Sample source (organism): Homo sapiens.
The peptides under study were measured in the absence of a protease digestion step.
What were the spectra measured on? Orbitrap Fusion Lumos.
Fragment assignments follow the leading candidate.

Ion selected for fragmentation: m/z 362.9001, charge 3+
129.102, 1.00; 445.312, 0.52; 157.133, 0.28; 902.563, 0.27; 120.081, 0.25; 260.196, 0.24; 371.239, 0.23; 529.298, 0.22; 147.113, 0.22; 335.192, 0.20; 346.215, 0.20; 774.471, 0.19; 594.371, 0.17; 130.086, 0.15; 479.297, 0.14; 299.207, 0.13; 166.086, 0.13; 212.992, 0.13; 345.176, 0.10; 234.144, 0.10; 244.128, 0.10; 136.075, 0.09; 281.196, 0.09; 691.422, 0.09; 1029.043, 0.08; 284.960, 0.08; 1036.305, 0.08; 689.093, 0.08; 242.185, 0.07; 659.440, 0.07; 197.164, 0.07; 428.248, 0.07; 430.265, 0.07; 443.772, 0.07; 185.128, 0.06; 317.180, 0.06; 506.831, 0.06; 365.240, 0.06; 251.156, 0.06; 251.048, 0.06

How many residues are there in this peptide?
10 residues.

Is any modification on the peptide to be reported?
Negative.

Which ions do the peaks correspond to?
m/z 129.10: y1-H2O
m/z 130.09: y1-NH3
m/z 147.11: y1
m/z 157.13: a2
m/z 185.13: b2
m/z 242.19: y2-H2O
m/z 260.20: y2
m/z 299.21: internal IGK
m/z 345.18: internal KDT
m/z 428.25: b4
m/z 445.31: y4
m/z 529.30: b5
m/z 659.44: y6
m/z 774.47: y7
m/z 902.56: y8

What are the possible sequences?
ALKDTIGKLK
Estimated probability: 0.99
Next best: nothing close

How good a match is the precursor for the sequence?
Calculated m/z: 362.9009; error: -2.2 ppm.

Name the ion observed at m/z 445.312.
The peak at m/z 445.312 is assigned to y4, which represents the last 4 residues (GKLK), charge 1+.